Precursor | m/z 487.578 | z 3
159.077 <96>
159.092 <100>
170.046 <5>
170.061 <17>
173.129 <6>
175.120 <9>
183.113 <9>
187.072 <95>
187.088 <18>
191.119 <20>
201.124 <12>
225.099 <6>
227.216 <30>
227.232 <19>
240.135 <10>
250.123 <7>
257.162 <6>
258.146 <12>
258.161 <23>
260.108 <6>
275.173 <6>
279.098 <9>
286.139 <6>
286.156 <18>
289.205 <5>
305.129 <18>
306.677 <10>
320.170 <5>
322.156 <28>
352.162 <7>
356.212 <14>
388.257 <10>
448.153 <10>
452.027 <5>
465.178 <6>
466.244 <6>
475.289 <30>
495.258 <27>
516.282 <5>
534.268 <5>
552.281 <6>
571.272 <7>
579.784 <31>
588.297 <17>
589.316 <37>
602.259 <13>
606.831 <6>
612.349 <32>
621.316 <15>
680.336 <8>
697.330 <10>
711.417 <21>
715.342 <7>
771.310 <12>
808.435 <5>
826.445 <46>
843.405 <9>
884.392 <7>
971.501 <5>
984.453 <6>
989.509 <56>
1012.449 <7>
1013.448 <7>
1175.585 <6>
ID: GEVWYDVHSLQK (99%)
PTMs: none; Backbone bonds with an ion: 9 of 11; Protein: Uncharacterized protein isoform X1 (ganaba, A0AC58JGY4); Position in protein: 770-781; Precursor neutral mass: 1459.712 Da
What each peak is: 159.077: a2, 159.092: W immonium, 173.129: internal SL-CO, 183.113: internal SL-H2O, 187.072: b2, 201.124: internal SL, 225.099: internal HS, 257.162: y2-H2O, 258.146: a3, 258.161: internal VW-CO, 275.173: y2, 279.098: internal YD, 286.139: b3, 286.156: internal VW, 306.677: y5++, 352.162: internal DVH, 356.212: y6++, 388.257: y3, 465.178: internal WYD, 466.244: internal HSLQ, 475.289: y4, 495.258: y8++, 579.784: y9-NH3++, 588.297: y9++, 612.349: y5, 711.417: y6, 808.435: y7-H2O, 826.445: y7, 971.501: y8-H2O, 989.509: y8, 1175.585: y9

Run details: This sample is of Danio rerio origin. Digestion: trypsin. Fragmentation type: HCD.